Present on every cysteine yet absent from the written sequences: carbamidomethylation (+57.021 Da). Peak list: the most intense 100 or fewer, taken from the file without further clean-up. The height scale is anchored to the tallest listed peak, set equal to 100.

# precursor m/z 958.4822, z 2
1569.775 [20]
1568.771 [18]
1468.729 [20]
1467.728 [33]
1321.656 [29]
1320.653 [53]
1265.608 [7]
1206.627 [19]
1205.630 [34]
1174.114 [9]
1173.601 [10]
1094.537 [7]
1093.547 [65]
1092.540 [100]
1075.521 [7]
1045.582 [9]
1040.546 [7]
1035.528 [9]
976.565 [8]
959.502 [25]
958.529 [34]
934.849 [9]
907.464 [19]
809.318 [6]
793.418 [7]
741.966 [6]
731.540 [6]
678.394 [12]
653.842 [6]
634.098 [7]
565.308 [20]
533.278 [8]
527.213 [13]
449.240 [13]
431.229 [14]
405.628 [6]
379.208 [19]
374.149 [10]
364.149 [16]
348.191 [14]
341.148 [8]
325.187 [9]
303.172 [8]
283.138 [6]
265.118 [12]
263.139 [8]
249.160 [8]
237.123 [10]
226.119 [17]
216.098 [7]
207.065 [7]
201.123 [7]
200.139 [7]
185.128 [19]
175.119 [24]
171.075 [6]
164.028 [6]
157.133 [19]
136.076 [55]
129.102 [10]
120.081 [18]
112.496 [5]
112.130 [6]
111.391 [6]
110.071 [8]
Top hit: ALYTFDIGQNDLSVGFR 0.99
PTMs: none; Molecular formula: C87H130N22O27; Observed mass: 1914.950 Da; Residues the ladder does not order: A1-L2, S13-V14, G15-F16
Assigned peaks:
120.081: immonium F
136.076: immonium Y
157.133: a2
175.119: y1
185.128: b2
201.123: internal-LS
237.123: internal-YT-CO
265.118: internal-YT
348.191: b3
364.149: internal-TFD
379.208: y3
431.229: b4-H2O
449.240: b4
527.213: internal-YTFD
565.308: y5
678.394: y6
793.418: y7
907.464: y8
1035.528: y9
1075.521: y10-NH3
1092.540: y10
1093.547: y10 isotope
1205.630: y11
1206.627: y11 isotope
1320.653: y12
1321.656: y12 isotope
1467.728: y13
1468.729: y13 isotope
1568.771: y14
1569.775: y14 isotope

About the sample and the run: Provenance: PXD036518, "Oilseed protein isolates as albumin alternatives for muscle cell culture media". The sample: organism: Brassica napus; material: rapeseed protein isolate; extract: alkaline extraction, acid precipitation, soluble at pH 7.2, ultrafiltration 3 kDa. The proteins had been digested by trypsin. Recorded with HCD fragmentation (instrument: Orbitrap Exploris 480).